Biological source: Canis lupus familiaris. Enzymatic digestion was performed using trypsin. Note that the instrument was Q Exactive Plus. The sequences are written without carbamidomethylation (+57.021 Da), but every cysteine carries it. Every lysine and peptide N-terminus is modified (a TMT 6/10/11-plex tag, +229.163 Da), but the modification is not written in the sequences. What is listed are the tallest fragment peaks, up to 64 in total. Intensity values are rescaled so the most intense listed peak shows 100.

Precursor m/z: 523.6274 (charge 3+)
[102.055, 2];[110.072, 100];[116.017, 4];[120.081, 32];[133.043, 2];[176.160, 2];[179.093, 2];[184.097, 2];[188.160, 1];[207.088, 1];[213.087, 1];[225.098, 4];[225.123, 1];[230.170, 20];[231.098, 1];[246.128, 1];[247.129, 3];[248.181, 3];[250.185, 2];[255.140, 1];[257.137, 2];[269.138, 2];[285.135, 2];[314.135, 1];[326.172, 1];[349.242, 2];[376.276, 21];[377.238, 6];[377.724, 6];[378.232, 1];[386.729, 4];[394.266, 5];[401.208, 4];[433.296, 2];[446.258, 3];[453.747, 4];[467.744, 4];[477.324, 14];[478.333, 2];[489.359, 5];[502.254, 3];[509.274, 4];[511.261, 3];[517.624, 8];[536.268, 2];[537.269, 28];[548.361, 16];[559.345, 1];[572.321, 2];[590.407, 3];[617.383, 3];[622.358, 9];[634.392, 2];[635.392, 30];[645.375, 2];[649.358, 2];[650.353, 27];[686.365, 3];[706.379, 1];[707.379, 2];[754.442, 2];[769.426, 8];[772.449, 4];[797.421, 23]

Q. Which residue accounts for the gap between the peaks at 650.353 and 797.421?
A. Gap 147.068: phenylalanine (F), residue mass 147.068.

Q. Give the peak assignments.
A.
mz,ion
110.072,Imm-H
120.081,Imm-F
133.043,Imm-C(cam)
207.088,HS-H2O internal
225.098,HS internal
230.170,tag ion
257.137,FH-CO internal
285.135,FH internal
349.242,a1
376.276,y1
377.238,b1
377.724,y5-H2O++
386.729,y5++
467.744,b5++
477.324,y2
502.254,b6-H2O++
509.274,a2
511.261,b6++
517.624,parent-H2O+++
537.269,b2
548.361,y3
617.383,y4-H2O
622.358,a3
635.392,y4
650.353,b3
754.442,y5-H2O
769.426,a4
772.449,y5
797.421,b4

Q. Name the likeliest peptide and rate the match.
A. FCLFHSATK
P(correct): 99%

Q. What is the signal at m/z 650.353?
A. mz=650.353; ion=b3; description=the first 3 residues (FCL), charge 1+